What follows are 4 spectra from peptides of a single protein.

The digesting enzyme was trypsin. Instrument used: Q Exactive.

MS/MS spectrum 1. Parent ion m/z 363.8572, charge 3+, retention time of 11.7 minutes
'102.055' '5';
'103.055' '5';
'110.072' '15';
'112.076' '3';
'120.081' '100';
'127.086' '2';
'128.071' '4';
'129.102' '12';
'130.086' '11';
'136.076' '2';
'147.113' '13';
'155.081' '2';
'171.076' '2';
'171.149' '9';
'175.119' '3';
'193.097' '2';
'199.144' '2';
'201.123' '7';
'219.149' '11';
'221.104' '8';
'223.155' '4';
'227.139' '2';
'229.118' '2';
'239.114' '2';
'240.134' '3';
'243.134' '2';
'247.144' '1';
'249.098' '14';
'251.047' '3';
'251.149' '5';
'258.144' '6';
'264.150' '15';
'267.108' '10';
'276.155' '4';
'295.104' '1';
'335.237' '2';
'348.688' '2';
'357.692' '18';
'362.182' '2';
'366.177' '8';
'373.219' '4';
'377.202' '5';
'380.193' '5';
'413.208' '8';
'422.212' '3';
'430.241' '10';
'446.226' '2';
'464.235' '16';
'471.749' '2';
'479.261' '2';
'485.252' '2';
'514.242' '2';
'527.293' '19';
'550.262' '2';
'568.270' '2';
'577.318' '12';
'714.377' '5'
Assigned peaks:
- y1+, 147.113
- y2+, 276.155
- y3+, 377.202
- y4+, 464.235
- y5+, 577.318
- y6+, 714.377
- y6++, 357.692
- y7++, 422.212
- y8++, 471.749
- b2+, 247.144
- y1-H2O+, 129.102
- y1-NH3+, 130.086
- y2-H2O+, 258.144
- y4-H2O+, 446.226
- y6-H2O++, 348.688
- y7-H2O++, 413.208
- a2+, 219.149
- IS internal, 201.123
- HI-CO internal, 223.155
- VE internal, 229.118
- EH-CO internal, 239.114
- EH-H2O internal, 249.098
- HI internal, 251.149
- EH internal, 267.108
- EHI-H2O internal, 362.182
- VEH internal, 366.177
- EHI internal, 380.193
- VEHI internal, 479.261
- immonium E, 102.055
- immonium H, 110.072
- immonium F, 120.081
Call: FVEHISTEK
Assignment confidence: 0.99

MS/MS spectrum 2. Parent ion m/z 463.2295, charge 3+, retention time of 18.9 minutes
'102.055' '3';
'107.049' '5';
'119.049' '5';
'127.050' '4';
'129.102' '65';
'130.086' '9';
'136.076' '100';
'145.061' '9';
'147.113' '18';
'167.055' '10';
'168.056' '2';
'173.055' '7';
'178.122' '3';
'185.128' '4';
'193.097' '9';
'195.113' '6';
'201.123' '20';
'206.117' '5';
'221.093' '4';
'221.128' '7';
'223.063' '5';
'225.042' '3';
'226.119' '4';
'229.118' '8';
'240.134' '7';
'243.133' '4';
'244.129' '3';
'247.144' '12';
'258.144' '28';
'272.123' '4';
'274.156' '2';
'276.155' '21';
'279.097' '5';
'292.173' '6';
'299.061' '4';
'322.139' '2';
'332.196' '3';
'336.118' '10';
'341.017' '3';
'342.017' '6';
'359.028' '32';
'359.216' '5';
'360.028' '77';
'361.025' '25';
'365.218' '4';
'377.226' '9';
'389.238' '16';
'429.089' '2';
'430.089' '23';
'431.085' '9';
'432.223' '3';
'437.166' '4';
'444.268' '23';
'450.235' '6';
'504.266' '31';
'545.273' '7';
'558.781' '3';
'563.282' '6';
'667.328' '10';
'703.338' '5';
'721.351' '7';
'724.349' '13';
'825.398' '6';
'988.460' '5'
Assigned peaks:
- y1+, 147.113
- y2+, 276.155
- y3+, 389.238
- y4+, 504.266
- y5+, 667.328
- y6+, 724.349
- y7+, 825.398
- y8+, 988.460
- y9++, 558.781
- b2+, 173.055
- b3+, 272.123
- b5+, 563.282
- b7+, 721.351
- y1-H2O+, 129.102
- y1-NH3+, 130.086
- y2-H2O+, 258.144
- b5-H2O+, 545.273
- b7-H2O+, 703.338
- a2+, 145.061
- a3+, 244.129
- GY-CO internal, 193.097
- DI-CO internal, 201.123
- GY internal, 221.093
- DI internal, 229.118
- IE internal, 243.133
- YD internal, 279.097
- YTG internal, 322.139
- GYD internal, 336.118
- TGYD internal, 437.166
- KYTG internal, 450.235
- immonium E, 102.055
- immonium Y, 136.076
Call: DGVKYTGYDIEK
Assignment confidence: 0.99

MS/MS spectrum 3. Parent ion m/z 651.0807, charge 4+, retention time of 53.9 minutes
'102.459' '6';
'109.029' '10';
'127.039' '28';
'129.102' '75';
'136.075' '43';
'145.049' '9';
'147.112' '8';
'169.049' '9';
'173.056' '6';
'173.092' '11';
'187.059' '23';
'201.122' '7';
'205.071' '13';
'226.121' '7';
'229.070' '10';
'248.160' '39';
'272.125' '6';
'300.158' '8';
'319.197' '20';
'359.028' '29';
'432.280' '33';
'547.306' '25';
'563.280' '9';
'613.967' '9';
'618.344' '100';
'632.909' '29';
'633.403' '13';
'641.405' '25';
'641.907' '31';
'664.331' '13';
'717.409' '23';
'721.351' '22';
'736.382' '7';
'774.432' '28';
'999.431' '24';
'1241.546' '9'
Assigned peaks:
- y1+, 147.112
- y2+, 248.160
- y3+, 319.197
- y4+, 432.280
- y5+, 547.306
- y6+, 618.344
- y7+, 717.409
- y8+, 774.432
- b2+, 173.056
- b3+, 272.125
- b5+, 563.280
- b6+, 664.331
- b7+, 721.351
- b9+, 999.431
- y1-H2O+, 129.102
- y15-H2O++, 736.382
- TA internal, 173.092
- immonium Y, 136.075
Call: DGVKYTGYDIEKTAANTGVADLATK
Assignment confidence: 0.99

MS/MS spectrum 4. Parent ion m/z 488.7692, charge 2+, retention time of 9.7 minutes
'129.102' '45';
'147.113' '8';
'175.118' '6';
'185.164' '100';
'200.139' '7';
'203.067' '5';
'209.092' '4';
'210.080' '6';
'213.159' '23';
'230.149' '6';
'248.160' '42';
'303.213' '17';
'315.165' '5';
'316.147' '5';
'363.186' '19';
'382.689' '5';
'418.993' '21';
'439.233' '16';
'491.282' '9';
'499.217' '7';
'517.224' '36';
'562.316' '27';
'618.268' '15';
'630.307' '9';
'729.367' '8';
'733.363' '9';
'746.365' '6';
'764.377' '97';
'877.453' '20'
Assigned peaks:
- y1+, 147.113
- y2+, 248.160
- y3+, 363.186
- y4+, 491.282
- y5+, 562.316
- y7+, 764.377
- y7++, 382.689
- y8+, 877.453
- y8++, 439.233
- b2+, 213.159
- b7+, 729.367
- y1-H2O+, 129.102
- y2-H2O+, 230.149
- y7-H2O+, 746.365
- a2+, 185.164
- AK internal, 200.139
- SD internal, 203.067
- DAK internal, 315.165
- LSD internal, 316.147
Call: VLSDAKDTK
Assignment confidence: 0.99

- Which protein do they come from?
  Uncharacterized protein (AFUB_097500, B0YE15, Aspergillus fumigatus).

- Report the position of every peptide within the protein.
  FVEHISTEK (68-76), DGVKYTGYDIEK (194-205), DGVKYTGYDIEKTAANTGVADLATK (194-218), VLSDAKDTK (225-233).

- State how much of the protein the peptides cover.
  Coverage by residue: 43 of 262 (16%).